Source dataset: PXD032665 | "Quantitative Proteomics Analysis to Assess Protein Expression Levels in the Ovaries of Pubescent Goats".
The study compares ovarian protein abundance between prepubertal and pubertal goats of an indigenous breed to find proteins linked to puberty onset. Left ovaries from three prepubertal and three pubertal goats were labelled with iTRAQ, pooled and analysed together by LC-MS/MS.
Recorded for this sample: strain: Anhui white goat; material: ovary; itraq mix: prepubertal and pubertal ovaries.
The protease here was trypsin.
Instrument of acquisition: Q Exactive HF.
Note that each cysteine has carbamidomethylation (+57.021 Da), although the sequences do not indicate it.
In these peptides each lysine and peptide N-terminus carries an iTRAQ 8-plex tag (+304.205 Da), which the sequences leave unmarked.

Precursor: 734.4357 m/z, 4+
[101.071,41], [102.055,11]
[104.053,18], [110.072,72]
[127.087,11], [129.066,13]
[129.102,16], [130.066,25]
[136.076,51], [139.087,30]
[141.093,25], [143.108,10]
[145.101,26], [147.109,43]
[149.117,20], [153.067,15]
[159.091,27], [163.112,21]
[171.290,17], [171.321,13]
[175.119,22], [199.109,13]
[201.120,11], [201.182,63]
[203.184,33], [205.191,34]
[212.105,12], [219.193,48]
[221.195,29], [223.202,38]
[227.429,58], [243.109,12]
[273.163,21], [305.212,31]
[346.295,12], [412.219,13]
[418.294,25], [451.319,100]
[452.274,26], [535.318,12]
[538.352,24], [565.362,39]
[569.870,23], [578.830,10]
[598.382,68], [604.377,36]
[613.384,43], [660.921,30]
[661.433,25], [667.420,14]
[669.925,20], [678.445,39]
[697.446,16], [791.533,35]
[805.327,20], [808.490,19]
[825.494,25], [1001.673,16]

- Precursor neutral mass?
  Take the m/z, subtract 1.00728, multiply what remains by 4, and you get 2933.714 Da.

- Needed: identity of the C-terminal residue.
  Lysine, symbol K.

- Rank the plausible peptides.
  FIIIPLHSLMPTVNQTQVFK
Estimated probability: 90%

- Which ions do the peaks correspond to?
  451.319	y(1)
598.382	y(2)
697.446	y(3)
452.274	b(1)
565.362	b(2)
678.445	b(3)
791.533	b(4)
1001.673	b(6)
569.870	b(7)^2+
613.384	b(8)^2+
669.925	b(9)^2+
808.490	y(4)-NH3
604.377	b(8)-H2O^2+
660.921	b(9)-H2O^2+
825.494	b(12)-H2O^2+
412.219	int(PTVN)
101.071	imm. Q
104.053	imm. M
110.072	imm. H
305.212	tag ion

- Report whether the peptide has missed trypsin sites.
  The peptide contains none.